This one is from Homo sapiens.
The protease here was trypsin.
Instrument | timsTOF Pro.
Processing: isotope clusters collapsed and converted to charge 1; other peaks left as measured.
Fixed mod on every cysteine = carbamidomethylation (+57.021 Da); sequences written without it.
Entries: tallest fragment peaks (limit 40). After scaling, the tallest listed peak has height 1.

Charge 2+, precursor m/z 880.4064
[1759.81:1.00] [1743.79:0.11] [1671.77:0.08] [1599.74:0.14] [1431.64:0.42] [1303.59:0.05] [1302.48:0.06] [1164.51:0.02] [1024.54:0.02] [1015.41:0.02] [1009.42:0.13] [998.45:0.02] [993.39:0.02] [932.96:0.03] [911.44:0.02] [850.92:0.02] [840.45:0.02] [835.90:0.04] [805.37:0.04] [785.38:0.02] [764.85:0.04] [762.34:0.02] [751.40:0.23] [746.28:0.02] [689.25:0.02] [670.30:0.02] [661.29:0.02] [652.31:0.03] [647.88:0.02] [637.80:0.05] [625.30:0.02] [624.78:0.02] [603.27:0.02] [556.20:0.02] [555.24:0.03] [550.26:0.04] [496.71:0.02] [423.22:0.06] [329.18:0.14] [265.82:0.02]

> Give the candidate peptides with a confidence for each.
HSDITAHSCPPVEPAAA
Estimated confidence: 99%

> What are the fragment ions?
329.18 is y4, 751.40 is y8, 911.44 is y9, 998.45 is y10, 625.30 is b6, 762.34 is b7, 1009.42 is b9, 1431.64 is b13, 764.85 is b14^2, 1599.74 is b15, 835.90 is b16^2, 1759.81 is prec, 423.22 is int(PPVE)

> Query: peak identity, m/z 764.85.
Ion b14^2 is the peak at m/z 764.85: the first 14 residues (HSDITAHSCPPVEP), charge 2+.

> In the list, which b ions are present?
b6, b7, b9, b13, b14, b15 and b16.